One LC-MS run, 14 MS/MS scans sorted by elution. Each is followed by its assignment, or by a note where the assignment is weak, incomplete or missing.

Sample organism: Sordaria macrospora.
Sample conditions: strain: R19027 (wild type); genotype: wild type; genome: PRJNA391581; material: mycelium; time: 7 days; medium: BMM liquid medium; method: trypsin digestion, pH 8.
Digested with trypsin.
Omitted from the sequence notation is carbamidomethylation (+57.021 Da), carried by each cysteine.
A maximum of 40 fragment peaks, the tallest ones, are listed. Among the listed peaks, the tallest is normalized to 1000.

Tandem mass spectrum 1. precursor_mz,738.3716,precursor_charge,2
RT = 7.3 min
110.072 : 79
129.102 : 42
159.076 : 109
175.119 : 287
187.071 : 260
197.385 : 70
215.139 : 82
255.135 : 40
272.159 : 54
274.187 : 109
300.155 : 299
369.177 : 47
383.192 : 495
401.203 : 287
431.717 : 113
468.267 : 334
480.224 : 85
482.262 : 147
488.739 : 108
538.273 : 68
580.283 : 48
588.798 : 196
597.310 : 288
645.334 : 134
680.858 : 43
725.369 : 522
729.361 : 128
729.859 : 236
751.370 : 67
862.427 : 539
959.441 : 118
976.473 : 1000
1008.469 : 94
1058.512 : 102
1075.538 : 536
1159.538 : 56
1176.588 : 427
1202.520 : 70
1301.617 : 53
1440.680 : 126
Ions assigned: y1 = 175.119, y2 = 274.187, y4 = 468.267, y5 = 597.310, y6 = 725.369, y7 = 862.427, y7++ = 431.717, y8 = 976.473, y8++ = 488.739, y9 = 1075.538, y9++ = 538.273, y10 = 1176.588, y10++ = 588.798, y11++ = 645.334, y12++ = 680.858, b2 = 187.071, b3 = 300.155, b4 = 401.203, b7 = 751.370, b9 = 1008.469, b12 = 1301.617, y5-NH3 = 580.283, y8-NH3 = 959.441, y8-NH3++ = 480.224, y9-NH3 = 1058.512, b4-H2O = 383.192, b5-H2O = 482.262, a2 = 159.076, a3 = 272.159, precursor-H2O++ = 729.361, precursor-NH3++ = 729.859, LT internal = 215.139, Imm-H = 110.072
Putative peptide: DALTVNHQEGHVR
Est. probability: 99%
Theoretical neutral mass: 1474.7277 Da
Mass error: +0.6 ppm
Matched intensity: 94%
Bond coverage: 11 of 12
Protein's organism: Sordaria macrospora
Precursor neutral mass: 1474.729 Da
Residues the ladder does not order: G10-H11

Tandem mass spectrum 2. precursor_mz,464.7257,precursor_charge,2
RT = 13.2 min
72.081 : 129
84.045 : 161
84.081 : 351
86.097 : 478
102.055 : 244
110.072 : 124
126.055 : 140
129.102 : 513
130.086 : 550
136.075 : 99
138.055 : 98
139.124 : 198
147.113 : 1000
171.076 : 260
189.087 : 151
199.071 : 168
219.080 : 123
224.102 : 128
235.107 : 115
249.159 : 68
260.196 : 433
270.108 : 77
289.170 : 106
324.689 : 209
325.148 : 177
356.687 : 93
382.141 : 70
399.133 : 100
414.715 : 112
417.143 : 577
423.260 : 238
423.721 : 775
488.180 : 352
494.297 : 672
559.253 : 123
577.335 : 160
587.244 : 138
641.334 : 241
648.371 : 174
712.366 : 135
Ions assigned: y1 = 147.113, y2 = 260.196, y3 = 423.260, y4 = 494.297, y5 = 641.334, y6 = 712.366, y6++ = 356.687, y1-H2O = 129.102, y1-NH3 = 130.086, y5-CH4SO = 577.335, y6-CH4SO = 648.371, y6-CH4SO++ = 324.689, b2-H2O = 199.071, b3-H2O = 270.108, b4-H2O = 417.143, b5-H2O = 488.180, a1 = 102.055, a2 = 189.087, AM[Oxidation] internal = 219.080, AY internal = 235.107, M[Oxidation]AY internal = 382.141, Imm-E-H2O = 84.045, Imm-K-NH3 = 84.081, Imm-L/I = 86.097, Imm-Y = 136.075
Putative peptide: ESAM[Oxidation]AYIK
Est. probability: 99%
Theoretical neutral mass: 927.4372 Da
Mass error: -0.3 ppm
Matched intensity: 73%
Bond coverage: 6 of 7
Protein's organism: Sordaria macrospora
Precursor neutral mass: 927.437 Da
Residues the ladder does not order: E1-S2

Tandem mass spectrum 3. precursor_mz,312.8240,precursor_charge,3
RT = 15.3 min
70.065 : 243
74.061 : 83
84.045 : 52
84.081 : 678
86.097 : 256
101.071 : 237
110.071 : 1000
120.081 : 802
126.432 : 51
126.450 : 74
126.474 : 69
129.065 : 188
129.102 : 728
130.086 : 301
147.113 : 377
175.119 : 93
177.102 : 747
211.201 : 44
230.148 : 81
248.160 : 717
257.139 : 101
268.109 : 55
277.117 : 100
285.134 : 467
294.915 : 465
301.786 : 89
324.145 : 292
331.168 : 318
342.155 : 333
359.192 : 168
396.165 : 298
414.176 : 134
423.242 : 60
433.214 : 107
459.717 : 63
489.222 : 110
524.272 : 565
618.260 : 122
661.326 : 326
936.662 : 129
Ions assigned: y1 = 147.113, y1++ = 74.061, y2 = 248.160, y4 = 524.272, y5 = 661.326, y5++ = 331.168, y7++ = 433.214, b2 = 129.065, y1-H2O = 129.102, y1-NH3 = 130.086, y2-H2O = 230.148, y3-H2O = 359.192, a2 = 101.071, FH-CO internal = 257.139, FE internal = 277.117, FH internal = 285.134, GFH internal = 342.155, HFE-H2O internal = 396.165, HFE internal = 414.176, GFHF internal = 489.222, Imm-E-H2O = 84.045, Imm-K-NH3 = 84.081, Imm-H = 110.071, Imm-F = 120.081
Putative peptide: AGFHFETK
Est. probability: 99%
Theoretical neutral mass: 935.4501 Da
Mass error: +0.1 ppm
Matched intensity: 74%
Bond coverage: 6 of 7
Protein's organism: Sordaria macrospora
Precursor neutral mass: 935.450 Da
Residues the ladder does not order: F5-E6

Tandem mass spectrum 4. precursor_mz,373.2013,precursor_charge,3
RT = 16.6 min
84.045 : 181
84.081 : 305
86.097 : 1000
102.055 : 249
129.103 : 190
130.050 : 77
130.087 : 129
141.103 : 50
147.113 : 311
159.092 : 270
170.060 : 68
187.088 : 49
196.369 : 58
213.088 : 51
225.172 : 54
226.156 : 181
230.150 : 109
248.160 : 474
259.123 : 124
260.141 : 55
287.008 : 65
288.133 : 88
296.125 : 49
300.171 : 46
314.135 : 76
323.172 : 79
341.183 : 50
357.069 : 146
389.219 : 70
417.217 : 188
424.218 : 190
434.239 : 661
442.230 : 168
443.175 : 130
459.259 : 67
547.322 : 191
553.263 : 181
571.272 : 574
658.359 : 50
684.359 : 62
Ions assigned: y1 = 147.113, y5 = 547.322, b6 = 571.272, y1-H2O = 129.103, y1-NH3 = 130.087, y2-H2O = 226.156, b6-H2O = 553.263, Imm-K-NH3 = 84.081, Imm-L/I = 86.097
Putative peptide: DLGDGLFVGPK
Est. probability: 60%
Precursor neutral mass: 1116.582 Da

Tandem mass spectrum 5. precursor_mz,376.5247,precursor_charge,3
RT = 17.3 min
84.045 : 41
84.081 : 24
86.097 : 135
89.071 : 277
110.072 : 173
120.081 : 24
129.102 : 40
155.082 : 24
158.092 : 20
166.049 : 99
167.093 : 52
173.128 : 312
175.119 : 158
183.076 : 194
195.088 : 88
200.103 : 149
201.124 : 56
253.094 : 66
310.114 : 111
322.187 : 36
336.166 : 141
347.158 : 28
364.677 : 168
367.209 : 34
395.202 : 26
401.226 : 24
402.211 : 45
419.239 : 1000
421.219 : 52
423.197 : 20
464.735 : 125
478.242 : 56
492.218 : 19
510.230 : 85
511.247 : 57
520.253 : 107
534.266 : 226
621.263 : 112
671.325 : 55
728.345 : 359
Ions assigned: y1 = 175.119, y2 = 322.187, y3 = 419.239, y4 = 534.266, y5 = 671.325, y5++ = 336.166, y6 = 728.345, y6++ = 364.677, y7++ = 421.219, y8++ = 464.735, b2 = 200.103, y1-NH3 = 158.092, y3-H2O = 401.226, y3-NH3 = 402.211, y9-NH3++ = 520.253, b2-NH3 = 183.076, GH-CO internal = 167.093, SL-CO internal = 173.128, GH internal = 195.088, SL internal = 201.124, HD internal = 253.094, GHD internal = 310.114, SLGH internal = 395.202, LGHD internal = 423.197, Imm-Q-NH3 = 84.045, Imm-L/I = 86.097, Imm-H = 110.072, Imm-F = 120.081
Putative peptide: AQSLGHDPFR
Est. probability: 99%
Theoretical neutral mass: 1126.5520 Da
Mass error: +0.3 ppm
Matched intensity: 82%
Bond coverage: 8 of 9
Protein's organism: Sordaria macrospora
Precursor neutral mass: 1126.552 Da
Residues the ladder does not order: A1-Q2

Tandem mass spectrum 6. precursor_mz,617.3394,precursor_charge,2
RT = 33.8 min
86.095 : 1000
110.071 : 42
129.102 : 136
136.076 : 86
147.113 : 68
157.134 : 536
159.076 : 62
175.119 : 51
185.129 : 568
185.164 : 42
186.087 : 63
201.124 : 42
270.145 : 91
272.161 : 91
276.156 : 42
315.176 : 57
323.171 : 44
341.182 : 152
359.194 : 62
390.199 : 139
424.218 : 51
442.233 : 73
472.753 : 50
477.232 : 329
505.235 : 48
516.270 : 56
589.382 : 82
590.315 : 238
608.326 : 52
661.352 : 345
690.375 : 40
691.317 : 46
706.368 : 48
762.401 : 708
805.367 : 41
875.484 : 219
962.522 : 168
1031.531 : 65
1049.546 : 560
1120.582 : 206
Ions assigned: y1 = 147.113, y2 = 276.156, y3 = 390.199, y4 = 477.232, y5 = 590.315, y6 = 661.352, y7 = 762.401, y8 = 875.484, y9 = 962.522, y10 = 1049.546, y11 = 1120.582, b2 = 185.129, b3 = 272.161, b4 = 359.194, y1-H2O = 129.102, y9-H2O++ = 472.753, y10-H2O = 1031.531, y10-H2O++ = 516.270, b4-H2O = 341.182, a2 = 157.134, AS internal = 159.076, SL internal = 201.124, Imm-L/I = 86.095
Putative peptide: IASSLTALSNEK
Est. probability: 99%
Theoretical neutral mass: 1232.6612 Da
Mass error: +2.4 ppm
Matched intensity: 86%
Bond coverage: 11 of 11
Protein's organism: Sordaria macrospora
Precursor neutral mass: 1232.664 Da
Residues the ladder does not order: none

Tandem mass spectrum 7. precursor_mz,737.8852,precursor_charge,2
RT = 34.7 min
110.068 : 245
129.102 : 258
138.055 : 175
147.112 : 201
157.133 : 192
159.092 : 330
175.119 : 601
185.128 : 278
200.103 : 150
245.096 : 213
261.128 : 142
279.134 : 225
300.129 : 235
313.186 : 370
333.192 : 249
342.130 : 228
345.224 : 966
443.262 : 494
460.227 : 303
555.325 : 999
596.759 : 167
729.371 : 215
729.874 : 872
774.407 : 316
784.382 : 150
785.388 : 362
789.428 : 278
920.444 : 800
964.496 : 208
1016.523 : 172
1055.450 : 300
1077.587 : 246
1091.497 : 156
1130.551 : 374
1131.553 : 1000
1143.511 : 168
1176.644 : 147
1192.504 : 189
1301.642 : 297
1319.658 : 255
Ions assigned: y1 = 175.119, y3 = 345.224, y8 = 920.444, b5 = 555.325, b7 = 789.428, b10 = 1130.551, y12-NH3 = 1301.642, precursor-NH3++ = 729.371, PED internal = 342.130
Putative peptide: RLLGDAYPEDVAR
Est. probability: 90%
Theoretical neutral mass: 1473.7576 Da
Mass error: -1.2 ppm
Matched intensity: 35%
Bond coverage: 4 of 12
Protein's organism: Sordaria macrospora
Precursor neutral mass: 1473.756 Da
Residues the ladder does not order: R1-D5, A6-Y7, P8-D10, V11-A12

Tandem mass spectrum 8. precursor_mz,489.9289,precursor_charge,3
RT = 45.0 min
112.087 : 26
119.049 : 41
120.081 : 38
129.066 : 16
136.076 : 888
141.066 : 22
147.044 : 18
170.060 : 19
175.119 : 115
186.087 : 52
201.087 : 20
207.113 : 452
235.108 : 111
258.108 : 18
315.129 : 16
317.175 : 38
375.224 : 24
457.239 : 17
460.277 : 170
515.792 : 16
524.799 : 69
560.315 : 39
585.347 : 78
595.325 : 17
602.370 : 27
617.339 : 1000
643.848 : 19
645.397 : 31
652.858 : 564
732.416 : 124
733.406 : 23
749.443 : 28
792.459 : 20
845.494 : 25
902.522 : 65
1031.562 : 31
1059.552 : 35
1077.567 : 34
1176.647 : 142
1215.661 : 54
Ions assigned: y1 = 175.119, y5 = 602.370, y6 = 749.443, y6++ = 375.224, y8++ = 460.277, y9++ = 524.799, y10++ = 560.315, y11 = 1176.647, y12++ = 617.339, y13++ = 652.858, b2 = 235.108, y5-NH3 = 585.347, y6-NH3 = 732.416, y7-NH3 = 845.494, y8-NH3 = 902.522, y9-NH3 = 1031.562, y9-H2O++ = 515.792, y12-H2O = 1215.661, y13-H2O++ = 643.848, a2 = 207.113, AG internal = 129.066, AGG internal = 186.087, AE internal = 201.087, GAE internal = 258.108, GGAE internal = 315.129, Imm-R-NH3 = 112.087, Imm-F = 120.081, Imm-Y = 136.076
Putative peptide: YAGGAEGLFGTLRR
Est. probability: 99%
Theoretical neutral mass: 1466.7630 Da
Mass error: +1.3 ppm
Matched intensity: 93%
Bond coverage: 9 of 13
Protein's organism: Sordaria macrospora
Precursor neutral mass: 1466.765 Da
Residues the ladder does not order: G7-L8, G10-R13

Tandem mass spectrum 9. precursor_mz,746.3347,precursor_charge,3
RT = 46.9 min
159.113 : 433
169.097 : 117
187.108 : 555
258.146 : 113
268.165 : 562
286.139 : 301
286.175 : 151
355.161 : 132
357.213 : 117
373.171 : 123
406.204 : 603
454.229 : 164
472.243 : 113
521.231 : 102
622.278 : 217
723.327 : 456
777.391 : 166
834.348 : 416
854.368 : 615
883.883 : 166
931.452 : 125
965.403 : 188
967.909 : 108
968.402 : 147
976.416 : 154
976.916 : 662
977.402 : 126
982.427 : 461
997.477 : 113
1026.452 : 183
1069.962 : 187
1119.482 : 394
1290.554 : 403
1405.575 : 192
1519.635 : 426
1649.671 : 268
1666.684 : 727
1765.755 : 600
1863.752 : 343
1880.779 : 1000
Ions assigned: y4 = 406.204, y5 = 521.231, y6 = 622.278, y7 = 723.327, y8 = 854.368, y9 = 982.427, y10 = 1119.482, y12 = 1290.554, y13 = 1405.575, y15 = 1666.684, y16 = 1765.755, y17 = 1880.779, y18++ = 976.416, b2 = 187.108, b3 = 286.175, b4 = 357.213, b5 = 472.243, y9-NH3 = 965.403, y15-NH3 = 1649.671, y17-NH3 = 1863.752, b2-H2O = 169.097, b3-H2O = 268.165, b5-H2O = 454.229, a2 = 159.113, SVA internal = 258.146, VAD internal = 286.139, SVAD internal = 373.171
Putative peptide: VSVADVFNDGNHQMTTDSSGR
Est. probability: 99%
Theoretical neutral mass: 2235.9815 Da
Mass error: +0.4 ppm
Matched intensity: 76%
Bond coverage: 14 of 20
Protein's organism: Sordaria macrospora
Precursor neutral mass: 2235.982 Da
Residues the ladder does not order: V1-S2, F7-N8, G10-N11, S18-R21

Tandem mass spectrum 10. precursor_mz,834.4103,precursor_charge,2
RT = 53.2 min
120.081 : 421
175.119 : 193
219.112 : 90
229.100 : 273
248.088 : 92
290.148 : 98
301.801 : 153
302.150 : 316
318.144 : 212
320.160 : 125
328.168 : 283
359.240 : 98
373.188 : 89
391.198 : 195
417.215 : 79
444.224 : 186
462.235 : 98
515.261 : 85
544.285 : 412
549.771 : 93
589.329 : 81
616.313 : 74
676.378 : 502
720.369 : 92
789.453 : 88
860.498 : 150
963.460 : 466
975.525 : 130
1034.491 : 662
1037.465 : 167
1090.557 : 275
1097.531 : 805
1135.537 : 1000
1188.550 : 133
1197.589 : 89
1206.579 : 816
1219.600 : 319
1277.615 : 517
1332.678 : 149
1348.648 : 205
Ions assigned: y1 = 175.119, y3 = 359.240, y5 = 589.329, y6 = 720.369, y8 = 963.460, y9 = 1034.491, y10 = 1135.537, y11 = 1206.579, y12 = 1277.615, y13 = 1348.648, b3 = 320.160, b4 = 391.198, b5 = 462.235, b3-H2O = 302.150, b4-H2O = 373.188, b5-H2O = 444.224, b6-H2O = 515.261, b7-H2O = 616.313, FA internal = 219.112, FAA internal = 290.148, Imm-F = 120.081
Putative peptide: ATFAAATAENMTEAIR
Est. probability: 98%
Theoretical neutral mass: 1666.7985 Da
Mass error: +4.5 ppm
Matched intensity: 57%
Bond coverage: 10 of 15
Protein's organism: Sordaria macrospora
Precursor neutral mass: 1666.806 Da
Residues the ladder does not order: A1-F3, E9-N10, T12-E13, A14-I15

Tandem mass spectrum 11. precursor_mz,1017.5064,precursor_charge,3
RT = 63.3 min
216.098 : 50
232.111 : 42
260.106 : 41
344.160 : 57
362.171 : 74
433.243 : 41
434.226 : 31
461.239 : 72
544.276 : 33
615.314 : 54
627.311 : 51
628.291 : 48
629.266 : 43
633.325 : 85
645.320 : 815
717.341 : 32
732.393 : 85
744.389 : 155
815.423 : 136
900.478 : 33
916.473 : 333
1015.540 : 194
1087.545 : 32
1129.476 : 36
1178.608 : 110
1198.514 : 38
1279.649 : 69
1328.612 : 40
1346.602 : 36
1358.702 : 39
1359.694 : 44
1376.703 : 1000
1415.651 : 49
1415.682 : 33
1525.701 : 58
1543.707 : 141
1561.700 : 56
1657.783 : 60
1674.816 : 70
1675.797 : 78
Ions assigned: y4 = 434.226, y6 = 645.320, y7 = 744.389, y8 = 815.423, y9 = 916.473, y10 = 1015.540, y11 = 1178.608, y12 = 1279.649, y13 = 1376.703, b2 = 260.106, b14++ = 717.341, b15 = 1561.700, b16 = 1674.816, y6-H2O = 627.311, y6-NH3 = 628.291, y13-H2O = 1358.702, y13-NH3 = 1359.694, y17-H2O++ = 900.478, b6-NH3 = 629.266, b11-NH3 = 1129.476, b13-H2O = 1328.612, b14-H2O = 1415.651, b15-H2O = 1543.707, b16-NH3 = 1657.783, a2 = 232.111, SQ internal = 216.098, PTY-H2O internal = 344.160, PTY internal = 362.171, PTYV internal = 461.239, PTYVTA internal = 633.325
Putative peptide: QMSEGLEKDGASLSQIPTYVTAVPNGTEK
Est. probability: 90%
Theoretical neutral mass: 3049.4914 Da
Mass error: +2.0 ppm
Matched intensity: 89%
Bond coverage: 12 of 28
Protein's organism: Sordaria macrospora
Precursor neutral mass: 3049.497 Da
Residues the ladder does not order: Q1-M2, S3-S14, P24-N25, G26-K29

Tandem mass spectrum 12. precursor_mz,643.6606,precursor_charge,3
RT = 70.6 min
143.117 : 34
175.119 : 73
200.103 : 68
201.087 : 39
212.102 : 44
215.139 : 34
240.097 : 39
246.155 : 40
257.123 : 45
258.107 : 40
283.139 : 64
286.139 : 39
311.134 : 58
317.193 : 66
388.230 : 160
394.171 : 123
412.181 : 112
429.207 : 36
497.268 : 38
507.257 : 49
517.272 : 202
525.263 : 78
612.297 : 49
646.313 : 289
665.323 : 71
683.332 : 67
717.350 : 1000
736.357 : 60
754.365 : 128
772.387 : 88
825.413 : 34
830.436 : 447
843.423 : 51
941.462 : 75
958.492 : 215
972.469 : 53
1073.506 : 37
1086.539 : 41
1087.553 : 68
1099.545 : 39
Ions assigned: y1 = 175.119, y2 = 246.155, y3 = 317.193, y4 = 388.230, y5 = 517.272, y6 = 646.313, y7 = 717.350, y8 = 830.436, y9 = 958.492, b3 = 258.107, b9 = 772.387, b10 = 843.423, b12 = 1099.545, y9-NH3 = 941.462, b3-H2O = 240.097, b4-H2O = 311.134, b5-H2O = 412.181, b6-H2O = 525.263, b7-H2O = 612.297, b8-H2O = 683.332, b9-H2O = 754.365, b10-H2O = 825.413, AQ internal = 200.103, AE internal = 201.087, TL internal = 215.139, QQ internal = 257.123
Putative peptide: EGAATLSAAAQQIAEEAAAR
Est. probability: 99%
Theoretical neutral mass: 1927.9599 Da
Mass error: +0.0 ppm
Matched intensity: 82%
Bond coverage: 12 of 19
Protein's organism: Sordaria macrospora
Precursor neutral mass: 1927.960 Da
Residues the ladder does not order: E1-A3, A4-A9

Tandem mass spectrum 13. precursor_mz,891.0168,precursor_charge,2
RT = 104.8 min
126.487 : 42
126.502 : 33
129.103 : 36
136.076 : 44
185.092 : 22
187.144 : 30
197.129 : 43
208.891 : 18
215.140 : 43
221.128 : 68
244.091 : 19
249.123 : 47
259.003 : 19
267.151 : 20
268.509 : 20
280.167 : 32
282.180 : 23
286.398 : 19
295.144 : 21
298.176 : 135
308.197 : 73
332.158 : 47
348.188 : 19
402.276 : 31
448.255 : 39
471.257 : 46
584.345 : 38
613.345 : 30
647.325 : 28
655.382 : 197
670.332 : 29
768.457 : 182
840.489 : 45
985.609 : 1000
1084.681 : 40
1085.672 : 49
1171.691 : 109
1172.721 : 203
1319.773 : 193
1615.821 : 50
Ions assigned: y4 = 402.276, y9 = 985.609, y10 = 1084.681, y11 = 1171.691, b2 = 215.140, y1-H2O = 129.103, b2-H2O = 197.129, b3-H2O = 298.176, a2 = 187.144, TF-CO internal = 221.128, TF internal = 249.123, FF-CO internal = 267.151, FF internal = 295.144, PPI internal = 308.197, PPIYL internal = 584.345, PPIYLA internal = 655.382, Imm-Y = 136.076
Putative peptide: ITTFFSVPPIYLAIAK
Est. probability: 90%
Theoretical neutral mass: 1780.0175 Da
Mass error: +0.9 ppm
Matched intensity: 62%
Bond coverage: 5 of 15
Protein's organism: Sordaria macrospora
Precursor neutral mass: 1780.019 Da
Residues the ladder does not order: I1-T2, T3-F5, P8-L12, A13-K16

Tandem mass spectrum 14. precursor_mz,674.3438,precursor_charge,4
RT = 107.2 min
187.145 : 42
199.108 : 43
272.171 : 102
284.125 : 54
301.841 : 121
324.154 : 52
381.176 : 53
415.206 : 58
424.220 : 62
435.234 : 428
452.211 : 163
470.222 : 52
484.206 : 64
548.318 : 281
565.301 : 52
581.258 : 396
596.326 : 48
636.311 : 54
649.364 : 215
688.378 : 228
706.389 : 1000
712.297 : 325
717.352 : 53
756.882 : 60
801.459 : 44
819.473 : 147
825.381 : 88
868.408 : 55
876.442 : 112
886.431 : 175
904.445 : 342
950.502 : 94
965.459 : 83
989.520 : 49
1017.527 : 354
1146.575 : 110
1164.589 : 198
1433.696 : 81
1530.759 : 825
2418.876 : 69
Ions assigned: y2 = 272.171, y3 = 435.234, y4 = 548.318, y5 = 649.364, y6 = 706.389, y7 = 819.473, y8 = 950.502, y13 = 1433.696, y13++ = 717.352, y14 = 1530.759, b5 = 470.222, b9 = 904.445, b10 = 1017.527, b11 = 1164.589, y6-H2O = 688.378, y7-H2O = 801.459, y14-H2O++ = 756.882, b5-H2O = 452.211, b6-H2O = 565.301, b9-H2O = 886.431, b11-H2O = 1146.575, a9 = 876.442, PEG internal = 284.125, PPE internal = 324.154, PPEG internal = 381.176, PEGAE internal = 484.206, PPEGAE internal = 581.258
Putative peptide: LPDGSIYTGLFPPEGAEMLGTLYPR
Est. probability: 99%
Theoretical neutral mass: 2693.3411 Da
Mass error: +1.9 ppm
Matched intensity: 84%
Bond coverage: 12 of 24
Protein's organism: Sordaria macrospora
Precursor neutral mass: 2693.346 Da
Residues the ladder does not order: L1-S5, I6-G9, P13-E17, P24-R25